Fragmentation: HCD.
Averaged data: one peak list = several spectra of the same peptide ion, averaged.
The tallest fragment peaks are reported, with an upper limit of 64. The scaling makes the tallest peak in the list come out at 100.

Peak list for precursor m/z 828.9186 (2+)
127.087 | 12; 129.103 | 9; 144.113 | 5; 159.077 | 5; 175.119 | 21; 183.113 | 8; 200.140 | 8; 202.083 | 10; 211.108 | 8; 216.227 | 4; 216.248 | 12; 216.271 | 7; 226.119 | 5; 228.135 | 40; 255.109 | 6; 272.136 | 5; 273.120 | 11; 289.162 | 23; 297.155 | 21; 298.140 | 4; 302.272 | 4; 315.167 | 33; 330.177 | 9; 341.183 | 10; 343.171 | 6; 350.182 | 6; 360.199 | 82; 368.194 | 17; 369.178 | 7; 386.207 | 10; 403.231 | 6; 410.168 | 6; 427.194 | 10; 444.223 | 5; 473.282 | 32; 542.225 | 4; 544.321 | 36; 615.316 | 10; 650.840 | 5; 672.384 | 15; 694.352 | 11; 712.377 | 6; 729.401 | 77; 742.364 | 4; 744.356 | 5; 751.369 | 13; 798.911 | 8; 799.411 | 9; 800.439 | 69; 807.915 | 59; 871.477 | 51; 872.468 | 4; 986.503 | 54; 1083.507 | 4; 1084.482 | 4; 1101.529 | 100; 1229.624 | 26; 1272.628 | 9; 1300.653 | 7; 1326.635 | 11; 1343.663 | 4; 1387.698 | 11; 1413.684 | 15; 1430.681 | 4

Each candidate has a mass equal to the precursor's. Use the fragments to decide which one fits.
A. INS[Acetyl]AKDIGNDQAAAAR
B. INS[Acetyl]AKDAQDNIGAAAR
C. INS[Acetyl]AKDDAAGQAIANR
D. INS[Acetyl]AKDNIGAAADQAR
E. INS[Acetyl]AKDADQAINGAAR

Result: C, INS[Acetyl]AKDDAAGQAIANR. Ion types: b and y; matched: 8 for A, 10 for B, 16 for C, 9 for D and 11 for E.

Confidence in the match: 99%
Ions assigned:
y1: 175.119
a2: 200.140
b2-NH3: 211.108
b2: 228.135
y2-NH3: 272.136
y2: 289.162
internal-AKD: 315.167
y3-NH3: 343.171
y3: 360.199
y4: 473.282
y5: 544.321
y12++: 615.316
y13++: 650.840
y6: 672.384
y7-NH3: 712.377
y7: 729.401
y8: 800.439
y9: 871.477
y9 iso1: 872.468
y10: 986.503
y11: 1101.529
y12: 1229.624
y13: 1300.653